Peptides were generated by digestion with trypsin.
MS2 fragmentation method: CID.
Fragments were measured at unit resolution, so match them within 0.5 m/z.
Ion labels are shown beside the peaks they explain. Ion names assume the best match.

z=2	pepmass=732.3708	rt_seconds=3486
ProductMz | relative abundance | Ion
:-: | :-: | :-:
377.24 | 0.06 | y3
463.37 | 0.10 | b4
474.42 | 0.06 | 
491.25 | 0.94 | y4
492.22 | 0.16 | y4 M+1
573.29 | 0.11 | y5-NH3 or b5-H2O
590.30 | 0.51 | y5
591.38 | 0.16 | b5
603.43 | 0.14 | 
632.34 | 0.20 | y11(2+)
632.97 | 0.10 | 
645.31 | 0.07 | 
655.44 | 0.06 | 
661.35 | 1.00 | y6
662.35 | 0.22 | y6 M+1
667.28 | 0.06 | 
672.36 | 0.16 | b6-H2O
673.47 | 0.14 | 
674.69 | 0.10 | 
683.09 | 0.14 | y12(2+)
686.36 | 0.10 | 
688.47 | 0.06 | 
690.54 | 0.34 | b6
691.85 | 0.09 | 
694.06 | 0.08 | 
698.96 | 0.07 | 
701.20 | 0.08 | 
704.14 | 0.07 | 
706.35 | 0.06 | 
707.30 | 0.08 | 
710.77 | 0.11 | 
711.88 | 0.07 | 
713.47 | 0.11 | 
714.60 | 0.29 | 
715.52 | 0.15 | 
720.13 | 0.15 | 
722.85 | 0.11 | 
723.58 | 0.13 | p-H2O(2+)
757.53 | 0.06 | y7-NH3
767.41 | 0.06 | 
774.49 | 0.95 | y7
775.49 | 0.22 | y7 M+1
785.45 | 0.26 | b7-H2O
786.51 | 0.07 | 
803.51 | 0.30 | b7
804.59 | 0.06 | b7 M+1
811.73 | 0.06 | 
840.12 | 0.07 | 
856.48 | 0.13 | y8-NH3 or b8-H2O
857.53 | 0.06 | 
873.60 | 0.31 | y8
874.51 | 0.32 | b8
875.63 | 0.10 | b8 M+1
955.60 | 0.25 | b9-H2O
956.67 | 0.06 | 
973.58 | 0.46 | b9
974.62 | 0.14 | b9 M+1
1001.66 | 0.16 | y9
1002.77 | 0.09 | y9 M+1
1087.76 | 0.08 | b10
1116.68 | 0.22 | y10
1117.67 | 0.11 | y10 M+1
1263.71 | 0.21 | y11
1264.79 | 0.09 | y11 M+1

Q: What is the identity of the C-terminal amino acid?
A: It is lysine (K).

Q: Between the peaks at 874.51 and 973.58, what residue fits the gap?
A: The two peaks differ by 99.07; this matches valine (V), residue mass 99.07.

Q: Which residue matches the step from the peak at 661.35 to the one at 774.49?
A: Difference 113.14, in line with leucine or isoleucine (L/I) (residue mass 113.08).

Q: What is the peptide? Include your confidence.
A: VTFDQVIAVNDDK (99%)

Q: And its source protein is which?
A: Large ribosomal subunit protein bL21 (rplU, A0A1M5ZGJ6, Butyrivibrio fibrisolvens), residues 33 to 45.

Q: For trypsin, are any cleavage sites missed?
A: No missed sites.